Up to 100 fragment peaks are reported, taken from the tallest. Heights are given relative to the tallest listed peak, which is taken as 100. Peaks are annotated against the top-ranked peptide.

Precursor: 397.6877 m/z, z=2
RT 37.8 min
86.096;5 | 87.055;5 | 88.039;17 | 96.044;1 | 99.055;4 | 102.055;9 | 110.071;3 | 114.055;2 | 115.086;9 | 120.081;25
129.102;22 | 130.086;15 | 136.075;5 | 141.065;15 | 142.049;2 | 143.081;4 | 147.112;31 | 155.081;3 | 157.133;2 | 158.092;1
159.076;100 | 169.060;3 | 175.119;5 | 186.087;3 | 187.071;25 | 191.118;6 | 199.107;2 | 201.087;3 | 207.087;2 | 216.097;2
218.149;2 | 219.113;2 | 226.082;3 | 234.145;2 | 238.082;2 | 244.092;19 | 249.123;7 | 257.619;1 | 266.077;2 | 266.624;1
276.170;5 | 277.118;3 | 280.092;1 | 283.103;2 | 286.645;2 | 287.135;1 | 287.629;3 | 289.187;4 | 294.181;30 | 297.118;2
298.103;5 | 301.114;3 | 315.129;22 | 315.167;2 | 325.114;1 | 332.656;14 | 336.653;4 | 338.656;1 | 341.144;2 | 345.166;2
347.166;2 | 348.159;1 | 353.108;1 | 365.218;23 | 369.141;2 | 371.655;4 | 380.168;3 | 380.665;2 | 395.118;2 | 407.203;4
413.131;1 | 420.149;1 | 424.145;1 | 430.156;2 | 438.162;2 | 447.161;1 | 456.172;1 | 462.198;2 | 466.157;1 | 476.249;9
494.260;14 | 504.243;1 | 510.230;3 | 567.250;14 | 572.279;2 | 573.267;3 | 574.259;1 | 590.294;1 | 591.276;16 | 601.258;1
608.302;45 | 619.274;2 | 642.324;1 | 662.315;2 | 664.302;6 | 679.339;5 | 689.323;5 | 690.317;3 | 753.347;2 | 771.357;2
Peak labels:
159.076  a2
608.302  y5
147.112  y1
294.181  y2
120.081  imm(F)
187.071  b2
365.218  y3
315.129  int ANE
129.102  y1-H2O
244.092  int NE
88.039  a1
591.276  y5-NH3
130.086  y1-NH3
494.260  y4
102.055  imm(E)
476.249  y4-H2O
191.118  int AF-CO
87.055  imm(N)
679.339  y6
276.170  y2-H2O
169.060  b2-H2O
186.087  int AN
201.087  int EA
226.082  int NE-H2O
301.114  b3
297.118  int ANE-H2O
462.198  int NEAF
662.315  y6-NH3
216.097  int NE-CO
283.103  b3-H2O
430.156  b4
219.113  int AF
590.294  y5-H2O
413.131  b4-NH3
158.092  int AN-CO
Likeliest peptide: DANEAFK
Conf.: confident
Mods: none | Calculated monoisotopic mass: 793.3606 Da | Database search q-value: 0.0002 | Observed mass: 793.361 Da

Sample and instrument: Conditions of this sample: material: cell lysate; treatment: vehicle (DMSO); time: 4 h. Digestion was done with trypsin. For these measurements the instrument was Orbitrap Fusion.